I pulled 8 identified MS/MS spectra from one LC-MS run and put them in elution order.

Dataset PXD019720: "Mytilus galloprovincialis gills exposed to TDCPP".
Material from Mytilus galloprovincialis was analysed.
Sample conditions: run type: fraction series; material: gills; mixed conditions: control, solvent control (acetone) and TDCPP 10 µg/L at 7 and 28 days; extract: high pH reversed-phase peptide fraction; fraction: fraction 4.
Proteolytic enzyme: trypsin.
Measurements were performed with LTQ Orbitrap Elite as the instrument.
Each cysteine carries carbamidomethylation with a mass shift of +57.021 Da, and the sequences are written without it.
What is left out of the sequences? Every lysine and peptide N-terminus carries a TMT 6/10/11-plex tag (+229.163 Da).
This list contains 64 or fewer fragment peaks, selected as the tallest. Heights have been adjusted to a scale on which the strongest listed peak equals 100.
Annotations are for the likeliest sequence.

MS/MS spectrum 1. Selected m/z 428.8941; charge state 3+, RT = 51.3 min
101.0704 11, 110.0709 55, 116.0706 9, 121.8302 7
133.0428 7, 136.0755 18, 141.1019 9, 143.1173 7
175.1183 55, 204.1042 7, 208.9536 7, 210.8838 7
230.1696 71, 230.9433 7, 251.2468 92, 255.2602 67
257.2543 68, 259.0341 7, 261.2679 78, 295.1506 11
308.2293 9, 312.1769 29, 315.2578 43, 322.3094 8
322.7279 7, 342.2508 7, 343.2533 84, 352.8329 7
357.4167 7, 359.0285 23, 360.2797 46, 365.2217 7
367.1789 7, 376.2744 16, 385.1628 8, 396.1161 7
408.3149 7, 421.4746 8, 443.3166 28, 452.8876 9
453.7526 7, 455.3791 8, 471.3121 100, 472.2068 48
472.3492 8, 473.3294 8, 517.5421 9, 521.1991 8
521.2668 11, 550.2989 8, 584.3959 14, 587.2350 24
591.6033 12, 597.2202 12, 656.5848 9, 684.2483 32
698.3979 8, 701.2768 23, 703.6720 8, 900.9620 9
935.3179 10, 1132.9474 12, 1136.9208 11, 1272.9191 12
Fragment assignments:
ion	m/z
y1	175.12
y2	312.18
y3	472.21
y4	587.24
y5	701.28
b1	343.25
b2	471.31
b3	584.40
y2-NH3	295.15
y5-NH3	684.25
a1	315.26
a2	443.32
imm(Q)	101.07
imm(H)	110.07
imm(C(cam))	133.04
whole tag	230.17
Assignment: LQLNDCHR
Conf.: very high

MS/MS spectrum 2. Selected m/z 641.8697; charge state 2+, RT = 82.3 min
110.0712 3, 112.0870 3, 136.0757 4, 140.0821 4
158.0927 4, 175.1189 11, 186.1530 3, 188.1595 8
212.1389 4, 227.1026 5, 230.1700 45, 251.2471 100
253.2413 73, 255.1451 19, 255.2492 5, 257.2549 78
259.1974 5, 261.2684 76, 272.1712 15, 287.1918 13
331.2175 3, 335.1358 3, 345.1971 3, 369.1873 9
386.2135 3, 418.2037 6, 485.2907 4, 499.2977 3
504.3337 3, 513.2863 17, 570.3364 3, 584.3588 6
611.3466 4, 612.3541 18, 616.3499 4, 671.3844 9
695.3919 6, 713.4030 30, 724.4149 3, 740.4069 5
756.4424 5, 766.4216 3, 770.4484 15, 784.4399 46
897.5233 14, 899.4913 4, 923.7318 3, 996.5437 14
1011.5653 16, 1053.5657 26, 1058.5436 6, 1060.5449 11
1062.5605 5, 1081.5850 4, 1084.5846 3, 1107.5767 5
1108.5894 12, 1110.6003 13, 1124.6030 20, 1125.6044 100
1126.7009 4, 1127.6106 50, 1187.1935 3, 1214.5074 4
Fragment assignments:
ion	m/z
y1	175.12
y2	272.17
y3	386.21
y4	499.30
y5	570.34
y6	671.38
y7	770.45
y8	899.49
y9	996.54
b1	287.19
b3	513.29
b4	612.35
b5	713.40
b6	784.44
b7	897.52
b8	1011.57
y1-NH3	158.09
y2-NH3	255.15
y3-NH3	369.19
b5-H2O	695.39
b6-H2O	766.42
a1	259.20
a3	485.29
a4	584.36
a6	756.44
imm(R-NH3)	112.09
whole tag	230.17
Assignment: GPEVTALNPR
Conf.: very high

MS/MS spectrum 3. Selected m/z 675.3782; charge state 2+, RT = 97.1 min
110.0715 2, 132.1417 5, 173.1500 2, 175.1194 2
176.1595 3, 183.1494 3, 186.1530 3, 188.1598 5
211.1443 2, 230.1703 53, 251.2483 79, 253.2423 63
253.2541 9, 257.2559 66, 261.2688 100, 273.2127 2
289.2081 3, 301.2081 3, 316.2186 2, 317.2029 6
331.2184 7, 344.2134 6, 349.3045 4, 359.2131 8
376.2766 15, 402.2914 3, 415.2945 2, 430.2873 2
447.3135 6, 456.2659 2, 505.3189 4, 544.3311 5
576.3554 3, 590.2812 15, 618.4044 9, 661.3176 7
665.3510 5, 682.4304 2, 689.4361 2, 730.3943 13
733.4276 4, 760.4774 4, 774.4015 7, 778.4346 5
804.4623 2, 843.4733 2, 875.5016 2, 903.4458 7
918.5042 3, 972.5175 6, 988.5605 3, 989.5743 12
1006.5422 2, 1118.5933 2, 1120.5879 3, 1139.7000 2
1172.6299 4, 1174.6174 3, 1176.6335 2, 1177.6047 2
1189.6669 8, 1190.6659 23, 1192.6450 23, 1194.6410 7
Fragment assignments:
ion	m/z
y1	376.28
y2	447.31
y3	576.36
y4	689.44
y5	760.48
y6	875.50
y7	1006.54
b1	344.21
b3	590.28
b4	661.32
b5	774.40
b6	903.45
y2-NH3	430.29
a1	316.22
whole tag	230.17
Assignment: NMDALEAK
Conf.: high

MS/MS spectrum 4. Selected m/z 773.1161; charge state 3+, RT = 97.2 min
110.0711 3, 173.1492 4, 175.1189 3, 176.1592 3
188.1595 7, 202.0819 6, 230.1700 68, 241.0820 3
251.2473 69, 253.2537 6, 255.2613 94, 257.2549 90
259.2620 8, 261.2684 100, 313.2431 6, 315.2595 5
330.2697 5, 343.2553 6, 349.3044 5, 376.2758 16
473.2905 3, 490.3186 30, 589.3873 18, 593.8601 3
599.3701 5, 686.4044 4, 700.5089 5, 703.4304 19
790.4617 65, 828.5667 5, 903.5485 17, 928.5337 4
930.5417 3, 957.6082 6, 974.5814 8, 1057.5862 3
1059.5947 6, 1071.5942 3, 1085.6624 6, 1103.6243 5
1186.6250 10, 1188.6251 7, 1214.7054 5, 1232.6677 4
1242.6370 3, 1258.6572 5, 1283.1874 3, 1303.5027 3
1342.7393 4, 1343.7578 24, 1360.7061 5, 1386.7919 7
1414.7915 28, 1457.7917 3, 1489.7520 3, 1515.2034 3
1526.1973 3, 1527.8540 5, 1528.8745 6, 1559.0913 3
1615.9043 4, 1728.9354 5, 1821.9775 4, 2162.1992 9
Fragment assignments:
ion	m/z
y1	376.28
y2	490.32
y3	589.39
y4	703.43
y5	790.46
y6	903.55
y7	974.58
y8	1103.62
y9	1232.67
y10	1360.71
y11	1489.75
b1	343.26
b2	700.51
b3	828.57
b4	957.61
b5	1085.66
b6	1214.71
b7	1343.76
b8	1414.79
b9	1527.85
b11	1728.94
y2-NH3	473.29
y4-NH3	686.40
a1	315.26
a8	1386.79
whole tag	230.17
Assignment: LKQEQEEAISNVNK
Conf.: very high

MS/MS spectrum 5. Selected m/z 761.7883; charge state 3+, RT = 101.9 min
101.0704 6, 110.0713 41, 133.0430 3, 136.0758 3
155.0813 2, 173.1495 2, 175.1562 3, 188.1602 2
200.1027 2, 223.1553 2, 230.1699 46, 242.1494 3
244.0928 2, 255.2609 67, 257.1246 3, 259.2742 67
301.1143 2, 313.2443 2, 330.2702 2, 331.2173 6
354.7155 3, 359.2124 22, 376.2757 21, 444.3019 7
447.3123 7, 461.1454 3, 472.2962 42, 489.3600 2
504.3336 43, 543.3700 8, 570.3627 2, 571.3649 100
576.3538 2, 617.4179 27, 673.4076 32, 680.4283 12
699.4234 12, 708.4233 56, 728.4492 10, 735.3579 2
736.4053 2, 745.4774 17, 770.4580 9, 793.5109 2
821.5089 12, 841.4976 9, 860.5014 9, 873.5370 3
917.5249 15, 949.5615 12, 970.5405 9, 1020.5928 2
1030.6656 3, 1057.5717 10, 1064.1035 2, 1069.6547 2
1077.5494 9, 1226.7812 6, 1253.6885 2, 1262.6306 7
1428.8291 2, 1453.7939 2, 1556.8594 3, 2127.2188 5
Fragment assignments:
ion	m/z
y1	376.28
y3	576.35
y4	673.41
y5	1030.67
y7	1226.78
b1	359.21
b2	472.30
b3	571.36
b4	699.42
b5	770.46
b6	841.50
b7	970.54
b8	1057.57
b10	1253.69
a1	331.22
a2	444.30
a3	543.37
imm(Q)	101.07
whole tag	230.17
Assignment: EIVQAAESPVKPAEK
Conf.: very high

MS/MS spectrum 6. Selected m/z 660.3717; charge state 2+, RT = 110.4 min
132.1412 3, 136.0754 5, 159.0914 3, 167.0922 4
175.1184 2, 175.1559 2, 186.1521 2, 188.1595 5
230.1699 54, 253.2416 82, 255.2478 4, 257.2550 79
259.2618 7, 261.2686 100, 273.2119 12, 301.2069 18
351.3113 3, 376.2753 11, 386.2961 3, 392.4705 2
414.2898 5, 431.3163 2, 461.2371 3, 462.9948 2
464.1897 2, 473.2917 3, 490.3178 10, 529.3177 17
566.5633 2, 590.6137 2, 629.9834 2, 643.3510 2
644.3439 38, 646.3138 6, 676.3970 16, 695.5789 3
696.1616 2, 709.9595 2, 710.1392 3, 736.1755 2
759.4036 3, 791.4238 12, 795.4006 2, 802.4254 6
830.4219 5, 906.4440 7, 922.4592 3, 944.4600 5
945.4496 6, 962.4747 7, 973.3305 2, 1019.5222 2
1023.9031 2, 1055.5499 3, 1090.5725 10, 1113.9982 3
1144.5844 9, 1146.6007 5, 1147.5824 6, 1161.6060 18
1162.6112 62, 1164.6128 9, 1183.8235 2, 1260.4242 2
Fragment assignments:
ion	m/z
y1	376.28
y2	490.32
y3	676.40
y4	791.42
y5	906.44
b1	301.21
b2	414.29
b3	529.32
b4	644.34
b5	830.42
b6	944.46
y2-NH3	473.29
a1	273.21
a2	386.30
a5	802.43
imm(W)	159.09
whole tag	230.17
Assignment: ALDDWNK
Conf.: very high

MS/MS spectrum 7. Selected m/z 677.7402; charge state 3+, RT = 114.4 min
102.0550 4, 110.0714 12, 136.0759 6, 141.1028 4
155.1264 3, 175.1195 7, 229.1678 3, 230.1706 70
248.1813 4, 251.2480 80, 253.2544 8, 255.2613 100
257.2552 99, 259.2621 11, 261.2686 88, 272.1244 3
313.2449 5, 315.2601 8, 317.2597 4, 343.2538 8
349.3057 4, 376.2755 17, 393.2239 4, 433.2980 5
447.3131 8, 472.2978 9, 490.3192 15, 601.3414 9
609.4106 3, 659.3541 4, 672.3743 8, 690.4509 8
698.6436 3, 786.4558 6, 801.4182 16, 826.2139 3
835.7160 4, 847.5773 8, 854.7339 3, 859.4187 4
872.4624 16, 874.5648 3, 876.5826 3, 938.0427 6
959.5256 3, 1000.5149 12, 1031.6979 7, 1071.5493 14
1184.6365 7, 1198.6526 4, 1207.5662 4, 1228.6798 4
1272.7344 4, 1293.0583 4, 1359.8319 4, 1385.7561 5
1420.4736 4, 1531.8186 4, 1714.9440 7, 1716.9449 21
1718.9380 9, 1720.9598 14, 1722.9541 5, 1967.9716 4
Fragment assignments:
ion	m/z
y1	376.28
y2	433.30
y3	490.32
y4	847.58
y6	1031.70
y9	1359.83
b1	343.25
b2	472.30
b3	601.34
b4	672.37
b5	801.42
b6	872.46
b7	1000.51
b8	1071.55
b9	1184.64
a1	315.26
imm(E)	102.06
whole tag	230.17
Assignment: LEEAEAQALKGGK
Conf.: very high

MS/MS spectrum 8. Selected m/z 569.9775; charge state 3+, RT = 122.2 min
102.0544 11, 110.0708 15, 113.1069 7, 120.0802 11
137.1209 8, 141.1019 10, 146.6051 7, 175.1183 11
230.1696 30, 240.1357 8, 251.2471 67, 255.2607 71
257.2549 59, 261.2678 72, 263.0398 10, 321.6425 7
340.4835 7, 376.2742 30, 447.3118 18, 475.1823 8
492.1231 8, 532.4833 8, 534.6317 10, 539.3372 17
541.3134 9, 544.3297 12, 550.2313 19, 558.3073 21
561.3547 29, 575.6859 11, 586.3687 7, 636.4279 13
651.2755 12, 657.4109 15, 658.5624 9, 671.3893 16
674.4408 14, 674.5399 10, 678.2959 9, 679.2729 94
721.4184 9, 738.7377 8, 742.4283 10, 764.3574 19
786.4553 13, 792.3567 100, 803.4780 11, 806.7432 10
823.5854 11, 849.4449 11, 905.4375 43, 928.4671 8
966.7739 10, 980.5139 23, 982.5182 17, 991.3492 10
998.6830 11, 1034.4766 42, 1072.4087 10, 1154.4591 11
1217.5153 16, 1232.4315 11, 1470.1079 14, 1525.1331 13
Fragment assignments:
ion	m/z
y1	376.27
y2	447.31
y3	561.35
y4	674.44
y5	803.48
b2	550.23
b3	679.27
b4	792.36
b5	905.44
b6	1034.48
y3-NH3	544.33
y4-NH3	657.41
y5-NH3	786.46
a3	651.28
a4	764.36
imm(E)	102.05
whole tag	230.17
Assignment: CCEIIELNAK
Conf.: very high